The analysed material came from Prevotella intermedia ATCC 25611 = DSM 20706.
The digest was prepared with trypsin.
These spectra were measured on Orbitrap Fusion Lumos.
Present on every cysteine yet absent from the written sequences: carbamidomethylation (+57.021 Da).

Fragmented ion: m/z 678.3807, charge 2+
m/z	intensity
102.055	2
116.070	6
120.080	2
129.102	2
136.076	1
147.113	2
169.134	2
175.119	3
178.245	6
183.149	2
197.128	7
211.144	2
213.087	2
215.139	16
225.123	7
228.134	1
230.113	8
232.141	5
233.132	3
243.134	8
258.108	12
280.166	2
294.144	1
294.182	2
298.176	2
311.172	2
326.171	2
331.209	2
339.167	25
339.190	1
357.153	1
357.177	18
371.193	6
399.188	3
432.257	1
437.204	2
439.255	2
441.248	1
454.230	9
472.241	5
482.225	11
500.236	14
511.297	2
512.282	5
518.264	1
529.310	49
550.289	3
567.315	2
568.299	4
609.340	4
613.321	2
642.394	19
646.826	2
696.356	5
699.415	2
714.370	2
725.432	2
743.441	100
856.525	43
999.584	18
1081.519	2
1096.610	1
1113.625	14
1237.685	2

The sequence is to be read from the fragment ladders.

Neutral mass 1354.747 Da (precursor m/z 678.3807, 2+).

For the y series, read from the C-terminus and start from water plus a proton (19.018):
y1 175.119: +156.101 = R
y2 232.141: +57.022 = G
y3 331.209: +99.068 = V
y4 432.257: +101.048 = T
y5 529.310: +97.053 = P
y6 642.394: +113.084 = L/I
y7 743.441: +101.047 = T
y8 856.525: +113.084 = L/I
y9 999.584: +143.059 = E(+14.02)
y10 1113.625: +114.041 = N
Remainder from the last y ion to MH+: 242.13 = possibly E + L/I, or K + N (order not shown)

Reading the b ions from the N-terminus, with a proton (1.007) as the start:
b2 243.134: +242.127 = possibly E + L/I, or K + N (order not shown)
b3 357.177: +114.043 = N
b4 500.236: +143.059 = E(+14.02)
b5 613.321: +113.085 = L/I
b6 714.370: +101.049 = T

So far the sequence reads <gap 242.127>NE[+14.0157]LTLPTVGR, with masses in place of the unread parts. Each L may be isoleucine.

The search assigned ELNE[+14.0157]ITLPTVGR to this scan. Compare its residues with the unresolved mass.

242.127: EL, 242.127 by calculation
The peptide's calculated mass is 1354.746 Da.

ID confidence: good
Fragment assignments:
175.119	y1 +R
232.141	y2 +G
331.209	y3 +V
432.257	y4 +T
529.310	y5 +P
642.394	y6 +L
743.441	y7 +T
856.525	y8 +I
999.584	y9 +E[+14.0157]
1113.625	y10 +N
243.134	b2 +EL
357.177	b3 +N
500.236	b4 +E[+14.0157]
613.321	b5 +I
714.370	b6 +T
511.297	y5-H2O
512.282	y5-NH3
725.432	y7-H2O
1096.610	y10-NH3
225.123	b2-H2O
339.167	b3-H2O
482.225	b4-H2O
696.356	b6-H2O
102.055	a1
215.139	a2
472.241	a4
183.149	internal LP-CO
211.144	internal LP
228.134	internal LN
230.113	internal NE[+14.0157]-CO
258.108	internal NE[+14.0157]
280.166	internal PTV-H2O
298.176	internal PTV
371.193	internal LNE[+14.0157]